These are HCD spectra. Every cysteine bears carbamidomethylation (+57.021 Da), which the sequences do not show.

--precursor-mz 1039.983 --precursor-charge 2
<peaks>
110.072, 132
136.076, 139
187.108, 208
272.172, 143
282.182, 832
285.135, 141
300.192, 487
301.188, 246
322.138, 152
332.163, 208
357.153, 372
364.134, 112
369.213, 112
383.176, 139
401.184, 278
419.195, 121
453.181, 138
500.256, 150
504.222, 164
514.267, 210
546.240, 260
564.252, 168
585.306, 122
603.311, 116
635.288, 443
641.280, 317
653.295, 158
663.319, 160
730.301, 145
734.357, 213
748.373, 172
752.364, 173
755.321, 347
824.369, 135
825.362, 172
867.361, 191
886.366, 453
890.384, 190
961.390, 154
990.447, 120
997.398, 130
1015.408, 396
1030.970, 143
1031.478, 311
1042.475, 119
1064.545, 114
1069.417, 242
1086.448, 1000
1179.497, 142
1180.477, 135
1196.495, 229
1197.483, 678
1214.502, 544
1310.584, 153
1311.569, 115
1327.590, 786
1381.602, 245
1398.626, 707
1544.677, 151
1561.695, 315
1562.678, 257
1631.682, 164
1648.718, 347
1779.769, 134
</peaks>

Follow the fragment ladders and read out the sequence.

At charge 2+, a precursor m/z of 1039.983 gives a neutral mass of 2077.951 Da.

In the y series, reading runs from the C-terminus and begins at water plus a proton (19.018):
y 357.153: +338.135 = unidentified residues
y 504.222: +147.069 = F
y 641.280: +137.058 = H
y 755.321: +114.041 = N
y 886.366: +131.045 = M
y 1015.408: +129.042 = E
y 1086.448: +71.040 = A
y 1214.502: +128.054 = Q
y 1327.590: +113.088 = L/I
y 1398.626: +71.036 = A
y 1561.695: +163.069 = Y
y 1648.718: +87.023 = S
y 1779.769: +131.051 = M
Remaining mass between the last y ion and MH+: 299.19 = unidentified residues

Starting from a proton (1.007), the b series reads from the N-terminus:
b2 187.108: +186.101 = a gap that could be S + V
b3 300.192: +113.084 = L/I
b 752.364: +452.172 = unidentified residues
b 1064.545: +312.181 = unidentified residues

Reading, N- to C-terminus: <gap 186.101>LMSYALQAEMNHF<gap 338.135> (unresolved stretches are given as masses). L = Leu or Ile.

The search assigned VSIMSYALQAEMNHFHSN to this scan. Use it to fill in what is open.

The gap of 186.101 is VS, calculated 186.100.
The gap of 338.135 is HSN, calculated 338.134.
The whole peptide comes to 2077.935 Da, against 2077.951 measured.

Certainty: 0.99
Ion assignments: 1086.448 (y9) | 282.182 (b3-H2O) | 1327.590 (y11) | 1398.626 (y12) | 1197.483 (y10-NH3) | 1214.502 (y10) | 300.192 (b3) | 886.366 (y7) | 1015.408 (y8) | 357.153 (y3) | 755.321 (y6) | 1648.718 (y14) | 641.280 (y5) | 1561.695 (y13) | 1031.478 (p-H2O 2+ M+1) | 1381.602 (y12-NH3) | 1069.417 (y9-NH3) | 1196.495 (y10-H2O) | 734.357 (b7-H2O) | 332.163 (internal-SIM) | 187.108 (b2) | 890.384 (y15 2+) | 752.364 (b7) | 1631.682 (y14-NH3) | 504.222 (y4) | 663.319 (b6-H2O) | 322.138 (internal-SYA) | 1544.677 (y13-NH3) | 500.256 (b5-H2O) | 1030.970 (p-H2O 2+) | 285.135 (internal-HF) | 136.076 (Y immonium) | 453.181 (internal-MSYA) | 1779.769 (y15) | 110.072 (H immonium) | 997.398 (y8-H2O) | 419.195 (internal-SIMS) | 990.447 (y17 2+) | 1064.545 (b10)